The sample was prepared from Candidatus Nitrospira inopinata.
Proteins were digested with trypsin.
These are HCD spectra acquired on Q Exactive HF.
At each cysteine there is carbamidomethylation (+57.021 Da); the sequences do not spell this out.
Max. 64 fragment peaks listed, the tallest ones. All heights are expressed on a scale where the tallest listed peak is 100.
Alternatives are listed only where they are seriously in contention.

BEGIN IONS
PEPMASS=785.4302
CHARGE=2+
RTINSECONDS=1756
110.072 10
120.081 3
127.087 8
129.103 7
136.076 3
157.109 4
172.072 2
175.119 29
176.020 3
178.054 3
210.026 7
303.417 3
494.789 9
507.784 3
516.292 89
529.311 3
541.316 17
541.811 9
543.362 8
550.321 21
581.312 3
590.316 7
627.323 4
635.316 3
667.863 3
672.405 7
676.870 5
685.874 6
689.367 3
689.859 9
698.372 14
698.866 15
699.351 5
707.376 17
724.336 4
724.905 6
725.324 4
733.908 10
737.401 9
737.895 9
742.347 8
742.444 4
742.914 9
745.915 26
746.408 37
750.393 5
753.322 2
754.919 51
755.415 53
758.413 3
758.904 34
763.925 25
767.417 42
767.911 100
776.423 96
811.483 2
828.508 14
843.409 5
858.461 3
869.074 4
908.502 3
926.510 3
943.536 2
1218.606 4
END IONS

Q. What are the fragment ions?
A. 175.119: y1 | 543.362: y5 | 672.405: y6 | 828.508: y7 | 943.536: y8 | 550.321: y9²⁺ | 172.072: b1 | 627.323: b5 | 742.347: b6 | 698.372: b12²⁺ | 157.109: y1-H2O | 811.483: y7-NH3 | 926.510: y8-NH3 | 541.316: y9-H2O²⁺ | 541.811: y9-NH3²⁺ | 724.336: b6-H2O | 725.324: b6-NH3 | 689.367: b12-H2O²⁺ | 689.859: b12-NH3²⁺ | 776.423: precursor-H2O²⁺

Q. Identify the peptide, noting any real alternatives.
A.
  [+43.0058]-QLADRDRELAALR, probability 90%

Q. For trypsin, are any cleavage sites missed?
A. The chain stayed uncut after R5 and R7, which makes 2.

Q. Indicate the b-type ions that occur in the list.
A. b1, b5, b6 and b12.